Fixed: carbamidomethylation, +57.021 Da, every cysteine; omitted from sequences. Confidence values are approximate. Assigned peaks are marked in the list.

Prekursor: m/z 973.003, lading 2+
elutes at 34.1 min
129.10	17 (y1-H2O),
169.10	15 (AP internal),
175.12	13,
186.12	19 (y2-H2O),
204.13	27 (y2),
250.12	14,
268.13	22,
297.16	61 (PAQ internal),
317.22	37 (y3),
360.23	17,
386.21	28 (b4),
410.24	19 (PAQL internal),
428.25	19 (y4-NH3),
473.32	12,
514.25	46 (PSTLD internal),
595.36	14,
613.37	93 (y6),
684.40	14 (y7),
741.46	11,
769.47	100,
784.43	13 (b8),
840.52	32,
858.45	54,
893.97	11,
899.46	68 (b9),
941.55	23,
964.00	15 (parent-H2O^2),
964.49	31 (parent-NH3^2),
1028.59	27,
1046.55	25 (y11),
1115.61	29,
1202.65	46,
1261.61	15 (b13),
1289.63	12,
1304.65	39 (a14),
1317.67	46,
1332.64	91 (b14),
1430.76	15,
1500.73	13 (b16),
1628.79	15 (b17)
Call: RSAAPSTLDSSSTAPAQLGK
Match confidence: 90%
Molecular formula: C80H137N25O31
Calculated monoisotopic mass: 1943.9912 Da
Share of listed intensity explained: 59%
Bonds covered: 8 of 19
Species: Homo sapiens
Measured neutral mass: 1943.991 Da

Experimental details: The sample comes from Homo sapiens. Peptide fragmentation: HCD.